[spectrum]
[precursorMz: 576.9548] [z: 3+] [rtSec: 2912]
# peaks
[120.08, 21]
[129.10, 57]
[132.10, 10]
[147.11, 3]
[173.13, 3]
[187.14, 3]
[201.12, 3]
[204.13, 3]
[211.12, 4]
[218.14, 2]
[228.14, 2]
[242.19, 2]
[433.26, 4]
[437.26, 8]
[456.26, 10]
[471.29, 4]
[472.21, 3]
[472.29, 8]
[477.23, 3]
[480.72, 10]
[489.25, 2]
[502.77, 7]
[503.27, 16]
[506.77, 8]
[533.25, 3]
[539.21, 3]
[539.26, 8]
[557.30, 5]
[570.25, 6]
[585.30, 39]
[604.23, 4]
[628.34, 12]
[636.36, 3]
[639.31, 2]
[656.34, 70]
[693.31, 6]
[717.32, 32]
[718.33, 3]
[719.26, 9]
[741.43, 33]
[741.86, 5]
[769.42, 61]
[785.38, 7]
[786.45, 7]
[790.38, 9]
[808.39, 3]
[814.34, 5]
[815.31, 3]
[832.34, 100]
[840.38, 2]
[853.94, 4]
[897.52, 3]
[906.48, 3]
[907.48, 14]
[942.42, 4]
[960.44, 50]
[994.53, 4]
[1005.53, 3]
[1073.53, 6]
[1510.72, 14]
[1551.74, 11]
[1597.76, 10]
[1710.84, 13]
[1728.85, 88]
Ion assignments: no assignments
Top hit: unidentified
Precursor neutral mass: 1727.843 Da

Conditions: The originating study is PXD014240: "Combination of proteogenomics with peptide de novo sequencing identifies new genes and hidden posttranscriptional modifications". The sample comes from Sordaria macrospora. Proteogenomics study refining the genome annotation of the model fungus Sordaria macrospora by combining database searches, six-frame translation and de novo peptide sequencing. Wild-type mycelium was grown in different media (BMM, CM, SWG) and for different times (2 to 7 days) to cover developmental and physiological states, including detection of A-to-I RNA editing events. Recorded for this sample: strain: R19027 (wild type); genotype: wild type; genome: PRJNA391581; material: mycelium; time: 7 days; medium: BMM liquid medium; method: trypsin digestion, pH 8. Peptides were generated by digestion with trypsin.